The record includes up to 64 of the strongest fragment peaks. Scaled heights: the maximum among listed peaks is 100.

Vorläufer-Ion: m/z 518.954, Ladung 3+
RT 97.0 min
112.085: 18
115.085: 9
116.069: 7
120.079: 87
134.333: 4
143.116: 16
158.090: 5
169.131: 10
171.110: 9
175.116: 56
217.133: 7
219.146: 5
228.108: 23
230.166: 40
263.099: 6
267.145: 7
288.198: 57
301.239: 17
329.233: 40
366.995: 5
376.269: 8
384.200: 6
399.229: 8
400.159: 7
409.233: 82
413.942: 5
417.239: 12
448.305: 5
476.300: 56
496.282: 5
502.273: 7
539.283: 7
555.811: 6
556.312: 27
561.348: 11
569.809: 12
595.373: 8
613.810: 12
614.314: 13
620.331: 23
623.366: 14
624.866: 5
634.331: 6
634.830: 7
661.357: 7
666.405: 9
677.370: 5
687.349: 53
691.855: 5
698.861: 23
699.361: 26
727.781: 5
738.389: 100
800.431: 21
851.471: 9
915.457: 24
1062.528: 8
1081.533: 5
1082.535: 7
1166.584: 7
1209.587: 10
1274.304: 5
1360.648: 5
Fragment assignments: 112.085 [immonium R-NH3]; 120.079 [immonium F]; 158.090 [y1-NH3]; 175.116 [y1]; 230.166 [intact tag]; 263.099 [internal FD]; 288.198 [y2]; 301.239 [a1]; 329.233 [b1]; 399.229 [y3-H2O]; 409.233 [y6++]; 417.239 [y3]; 448.305 [a2]; 476.300 [b2]; 556.312 [y4-NH3]; 569.809 [b7++]; 595.373 [a3]; 613.810 [y9++]; 614.314 [y9++ iso1]; 623.366 [b3]; 634.331 [b8++]; 634.830 [b8++ iso1]; 687.349 [y5-NH3]; 738.389 [b4]; 800.431 [y6-NH3]; 851.471 [b5]; 915.457 [y7-NH3]; 1062.528 [y8-NH3]; 1209.587 [y9-NH3]
Proposed sequence: [TMT6plex]-VFFDLMREIR (confident)
Mods: a TMT 6/10/11-plex tag on the N-terminus; Molecular formula: C69[13C]4H116N17[15N]O17S; Bond coverage: 8 of 9; Measured neutral mass: 1553.840 Da

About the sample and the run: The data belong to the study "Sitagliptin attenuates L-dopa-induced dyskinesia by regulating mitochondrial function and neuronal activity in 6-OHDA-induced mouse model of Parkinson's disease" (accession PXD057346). Species of origin: Mus musculus. Conditions of this sample: run type: fraction series; material: striatum; mixed conditions: vehicle + L-dopa and sitagliptin + L-dopa; fraction: fraction 07. Enzyme: trypsin. The instrument in this experiment was Orbitrap Exploris 240; ions were fragmented by HCD.